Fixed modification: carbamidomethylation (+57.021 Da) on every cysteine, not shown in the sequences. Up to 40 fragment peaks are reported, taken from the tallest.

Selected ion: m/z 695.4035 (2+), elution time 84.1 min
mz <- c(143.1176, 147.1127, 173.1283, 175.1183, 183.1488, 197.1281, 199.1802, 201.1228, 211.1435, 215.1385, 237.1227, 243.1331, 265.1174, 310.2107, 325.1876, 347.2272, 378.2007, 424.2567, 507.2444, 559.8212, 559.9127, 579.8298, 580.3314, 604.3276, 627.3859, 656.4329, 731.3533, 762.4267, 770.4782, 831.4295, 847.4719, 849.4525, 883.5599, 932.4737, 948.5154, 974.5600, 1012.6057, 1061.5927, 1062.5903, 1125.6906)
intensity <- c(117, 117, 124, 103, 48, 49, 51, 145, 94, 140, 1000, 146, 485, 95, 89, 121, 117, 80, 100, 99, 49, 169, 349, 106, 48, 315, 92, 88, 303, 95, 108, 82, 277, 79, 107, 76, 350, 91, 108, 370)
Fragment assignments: 147.1127 y1; 347.2272 y3; 656.4329 y6; 770.4782 y7; 883.5599 y8; 1012.6057 y9; 1125.6906 y10; 265.1174 b2; 378.2007 b3; 507.2444 b4; 831.4295 b7; 237.1227 a2; 173.1283 internal-VT-CO; 183.1488 internal-PL-CO; 201.1228 internal-VT; 211.1435 internal-PL; 215.1385 internal-LE-CO; 243.1331 internal-LE; 310.2107 internal-PLV; 325.1876 internal-INP; 424.2567 internal-NPLV
Interpretation: TYLEINPLVVTK
How sure: 0.99
Mods: none
Calculated mass: 1388.7915 Da
Bonds covered: 8 of 11
Protein: ATP-citrate synthase (ACLY, P53396)
Taxon: Homo sapiens
Neutral mass: 1388.792 Da
Residues the ladder does not order: T1-Y2, L8-V9, V10-T11

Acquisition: The sample is from Homo sapiens. Conditions of this sample: strain: NB4; material: cells; medium: RPMI-1640; method: label-free nanoLC-MS/MS, Q Exactive, Top10 HCD. Peptides were fragmented with HCD.